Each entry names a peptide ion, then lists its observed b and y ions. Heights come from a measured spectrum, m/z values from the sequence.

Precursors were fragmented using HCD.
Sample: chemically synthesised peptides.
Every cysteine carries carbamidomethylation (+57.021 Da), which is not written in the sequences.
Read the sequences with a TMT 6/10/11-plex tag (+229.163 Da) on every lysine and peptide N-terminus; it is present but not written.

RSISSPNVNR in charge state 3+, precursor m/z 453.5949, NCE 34
175.119  54 = y(1)
193.639  11 = b(1)^2
237.155  19 = b(2)^2
289.162  9 = y(2)
293.697  5 = b(3)^2
300.167  56 = y(5)^2
337.213  15 = b(4)^2
343.683  7 = y(6)^2
380.729  46 = b(5)^2
388.230  19 = y(3)
429.256  4 = b(6)^2
486.277  100 = b(7)^2
502.273  30 = y(4)
535.811  36 = b(8)^2
592.833  46 = b(9)^2
599.326  73 = y(5)
673.419  3 = b(4)
686.358  23 = y(6)
760.451  4 = b(5)
773.390  15 = y(7)
886.474  6 = y(8)
971.547  7 = b(7)
973.506  3 = y(9)

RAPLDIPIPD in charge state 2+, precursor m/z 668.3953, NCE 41
231.098  69 = y(2)
386.271  8 = b(1)
391.740  100 = b(5)^2
448.282  13 = b(6)^2
457.308  4 = b(2)
496.808  28 = b(7)^2
553.350  3 = b(8)^2
667.445  4 = b(4)
782.472  87 = b(5)
895.556  15 = b(6)
992.609  4 = b(7)
1105.693  4 = b(8)

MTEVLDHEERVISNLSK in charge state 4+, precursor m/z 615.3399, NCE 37
361.211  15 = b(1)
376.276  48 = y(1)
462.258  18 = b(2)
463.308  89 = y(2)
490.580  18 = b(10)^3
523.603  5 = b(11)^3
528.273  6 = b(7)^2
552.635  2 = y(12)^3
576.392  16 = y(3)
590.308  8 = b(13)^3
591.301  100 = b(3)
592.795  6 = b(8)^2
628.323  3 = b(14)^3
637.885  17 = y(9)^2
657.316  4 = b(9)^2
690.369  50 = b(4)
702.406  27 = y(10)^2
735.366  10 = b(10)^2
770.936  31 = y(11)^2
777.467  14 = y(5)
784.901  5 = b(11)^2
803.453  12 = b(5)
828.449  22 = y(12)^2
841.443  4 = b(12)^2
884.991  8 = y(13)^2
890.551  5 = y(6)
918.480  42 = b(6)
941.980  15 = b(14)^2
989.619  4 = y(7)
998.522  1 = b(15)^2
1042.038  1 = b(16)^2
1055.539  1 = b(7)
1184.582  3 = b(8)
1313.625  2 = b(9)

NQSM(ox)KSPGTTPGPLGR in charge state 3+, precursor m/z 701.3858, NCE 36
175.119  44 = y(1)
232.140  10 = y(2)
298.679  2 = y(6)^2
344.213  37 = b(1)
442.277  10 = y(4)
472.272  25 = b(2)
476.764  2 = y(10)^2
499.299  8 = y(5)
532.302  13 = b(5)^2
559.304  15 = b(3)
575.818  31 = b(6)^2
596.352  73 = y(6)
652.855  6 = b(8)^2
697.399  31 = y(7)
698.909  23 = y(12)^2
703.379  13 = b(9)^2
706.339  4 = b(4)
753.903  21 = b(10)^2
798.447  13 = y(8)
815.943  8 = y(14)^2
830.940  21 = b(12)^2
855.468  15 = y(9)
879.972  4 = y(15)^2
952.521  100 = y(10)
964.519  10 = b(15)^2
1039.553  35 = y(11)
1150.629  4 = b(6)

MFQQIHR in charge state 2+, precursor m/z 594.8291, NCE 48
175.119  100 = y(1)
312.178  12 = y(2)
361.211  53 = b(1)
425.262  4 = y(3)
508.279  50 = b(2)
553.320  3 = y(4)
636.338  51 = b(3)
681.379  3 = y(5)
764.396  24 = b(4)
828.448  3 = y(6)

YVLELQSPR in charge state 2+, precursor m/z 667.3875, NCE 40
175.119  37 = y(1)
244.135  1 = y(4)^2
272.172  61 = y(2)
359.204  20 = y(3)
393.234  100 = b(1)
487.262  9 = y(4)
492.302  64 = b(2)
600.346  38 = y(5)
605.386  41 = b(3)
729.389  9 = y(6)
734.429  80 = b(4)
842.473  16 = y(7)
847.513  22 = b(5)
941.541  17 = y(8)
975.571  8 = b(6)
1062.603  3 = b(7)

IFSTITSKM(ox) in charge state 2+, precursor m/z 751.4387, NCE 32
343.254  100 = b(1)
490.323  50 = b(2)
577.355  33 = b(3)
668.916  83 = b(8)^2
678.402  50 = b(4)
711.391  33 = y(4)
791.486  33 = b(5)
892.534  17 = b(6)
1159.623  33 = y(8)

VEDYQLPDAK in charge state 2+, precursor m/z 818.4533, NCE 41
329.239  26 = b(1)
376.276  17 = y(1)
447.313  59 = y(2)
458.281  21 = b(2)
562.340  5 = y(3)
573.308  100 = b(3)
659.393  38 = y(4)
736.371  27 = b(4)
772.477  7 = y(5)
864.430  35 = b(5)
977.514  6 = b(6)
1063.599  1 = y(7)
1189.594  2 = b(8)

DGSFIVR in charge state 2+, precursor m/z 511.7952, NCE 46
175.119  91 = y(1)
274.187  10 = y(2)
345.197  15 = b(1)
387.271  5 = y(3)
402.219  11 = b(2)
489.251  100 = b(3)
534.340  4 = y(4)
621.372  3 = y(5)
636.319  86 = b(4)
678.393  50 = y(6)
749.403  13 = b(5)

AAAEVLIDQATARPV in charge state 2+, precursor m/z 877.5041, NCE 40
215.139  40 = y(2)
301.207  63 = b(1)
371.240  9 = y(3)
372.244  59 = b(2)
442.277  11 = y(4)
443.282  40 = b(3)
543.325  8 = y(5)
572.324  95 = b(4)
614.362  8 = y(6)
671.393  77 = b(5)
742.421  100 = y(7)
770.438  15 = b(13)^2
784.477  66 = b(6)
857.448  16 = y(8)
897.561  16 = b(7)
970.532  12 = y(9)
1012.588  30 = b(8)
1083.616  19 = y(10)
1140.646  6 = b(9)
1182.684  14 = y(11)
1211.683  5 = b(10)
1311.727  10 = y(12)
1312.731  4 = b(11)
1382.764  13 = y(13)
1383.768  7 = b(12)
1453.801  14 = y(14)

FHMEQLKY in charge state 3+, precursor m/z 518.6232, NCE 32
182.081  4 = y(1)
257.652  20 = b(2)^2
323.173  11 = b(3)^2
377.239  16 = b(1)
387.694  39 = b(4)^2
451.723  48 = b(5)^2
508.265  5 = b(6)^2
514.298  100 = b(2)
539.339  64 = y(2)
645.338  17 = b(3)
652.423  42 = y(3)
686.894  1 = b(7)^2
774.381  26 = b(4)
780.482  27 = y(4)
902.439  7 = b(5)
909.524  13 = y(5)
1015.523  1 = b(6)
1040.565  2 = y(6)

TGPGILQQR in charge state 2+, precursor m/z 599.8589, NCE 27
175.119  86 = y(1)
303.178  10 = y(2)
331.218  100 = b(1)
388.239  62 = b(2)
431.236  9 = y(3)
542.314  20 = b(4)
544.320  17 = y(4)
655.398  79 = b(5)
768.482  57 = b(6)
811.478  32 = y(7)
868.500  67 = y(8)
896.540  34 = b(7)
1024.599  37 = b(8)

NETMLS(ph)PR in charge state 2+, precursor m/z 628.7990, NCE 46
175.119  100 = y(1)
272.172  89 = y(2)
344.213  28 = b(1)
473.256  41 = b(2)
574.303  66 = b(3)
705.344  32 = b(4)